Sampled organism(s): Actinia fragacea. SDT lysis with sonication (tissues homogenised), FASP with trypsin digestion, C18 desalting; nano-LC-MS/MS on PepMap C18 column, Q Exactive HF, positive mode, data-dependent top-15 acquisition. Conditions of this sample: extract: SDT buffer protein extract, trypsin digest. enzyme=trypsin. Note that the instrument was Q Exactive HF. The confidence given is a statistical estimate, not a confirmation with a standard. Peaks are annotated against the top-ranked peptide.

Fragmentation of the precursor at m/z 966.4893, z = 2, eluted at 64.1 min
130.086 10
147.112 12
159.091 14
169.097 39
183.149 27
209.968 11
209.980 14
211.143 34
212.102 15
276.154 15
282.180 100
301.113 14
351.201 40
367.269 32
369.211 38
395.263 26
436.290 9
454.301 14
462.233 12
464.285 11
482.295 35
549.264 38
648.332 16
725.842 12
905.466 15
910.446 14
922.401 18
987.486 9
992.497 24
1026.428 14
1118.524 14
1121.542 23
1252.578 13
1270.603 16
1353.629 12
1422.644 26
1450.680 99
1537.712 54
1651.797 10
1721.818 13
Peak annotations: b3+ at 282.180 | y13+ at 1450.680 | y14+ at 1537.712 | internal-PA at 169.097 | internal-PALS at 369.211 | y4+ at 549.264 | b5+ at 482.295 | b2+ at 211.143 | a4+ at 367.269 | a2+ at 183.149 | b4+ at 395.263 | y9+ at 992.497 | y10+ at 1121.542 | y5+ at 648.332 | y2+ at 276.154 | y8+ at 905.466 | a5+ at 454.301 | imm(W) at 159.091 | y11+ at 1252.578 | y16+ at 1721.818 | y12+ at 1353.629 | y3+ at 462.233 | y1+ at 147.112 | y13++ at 725.842 | b5-H2O+ at 464.285 | y1-NH3+ at 130.086
Rank 1: LPALSPTMESGSIVSWEK (firm, 99%)
Modified residues: none | Molecular formula: C86H138N20O28S | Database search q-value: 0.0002 | Measured neutral mass: 1930.964 Da | Peptide ends: one end was not made by the enzyme | Order not shown by the fragments: L1-P2, G11-I13